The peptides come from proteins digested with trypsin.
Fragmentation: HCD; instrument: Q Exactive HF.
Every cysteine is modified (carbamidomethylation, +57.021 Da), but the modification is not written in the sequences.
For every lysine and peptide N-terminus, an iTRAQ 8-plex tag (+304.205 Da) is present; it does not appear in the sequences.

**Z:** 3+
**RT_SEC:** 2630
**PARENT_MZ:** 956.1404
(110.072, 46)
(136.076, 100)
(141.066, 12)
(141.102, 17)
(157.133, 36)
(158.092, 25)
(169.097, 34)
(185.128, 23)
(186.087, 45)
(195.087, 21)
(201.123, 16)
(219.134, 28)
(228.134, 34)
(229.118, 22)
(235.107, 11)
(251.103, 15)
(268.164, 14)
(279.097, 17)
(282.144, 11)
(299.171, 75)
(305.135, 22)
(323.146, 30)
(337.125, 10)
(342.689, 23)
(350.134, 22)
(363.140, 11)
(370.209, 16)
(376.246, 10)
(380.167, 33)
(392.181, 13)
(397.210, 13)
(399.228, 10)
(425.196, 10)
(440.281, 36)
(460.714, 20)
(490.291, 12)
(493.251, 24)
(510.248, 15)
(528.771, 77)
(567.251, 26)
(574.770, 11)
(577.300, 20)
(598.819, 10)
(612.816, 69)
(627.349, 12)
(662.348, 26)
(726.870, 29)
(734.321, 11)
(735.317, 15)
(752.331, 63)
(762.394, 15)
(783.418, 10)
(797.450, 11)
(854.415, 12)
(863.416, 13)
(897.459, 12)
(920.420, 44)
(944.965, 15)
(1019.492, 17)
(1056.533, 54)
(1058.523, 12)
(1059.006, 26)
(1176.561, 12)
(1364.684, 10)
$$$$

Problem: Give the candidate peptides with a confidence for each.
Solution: ANHGLSGDPAVEANSYIDYAINALS 99%

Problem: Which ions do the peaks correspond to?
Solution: 110.072 is H immonium | 136.076 is Y immonium | 201.123 is y2-H2O | 219.134 is y2 | 268.164 is internal PAV | 299.171 is internal AIN | 342.689 is b4(2+) | 350.134 is internal DYA | 370.209 is internal AINA | 376.246 is b1 | 392.181 is internal YID | 399.228 is b5(2+) | 490.291 is b2 | 528.771 is b8(2+) | 577.300 is b9(2+) | 612.816 is b10(2+) | 627.349 is b3 | 662.348 is b11(2+) | 726.870 is b12(2+) | 762.394 is b13(2+) | 797.450 is b5 | 854.415 is b15-NH3(2+) | 1056.533 is b8

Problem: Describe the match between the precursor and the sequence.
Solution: Error -3.3 ppm vs. calculated m/z 956.1435.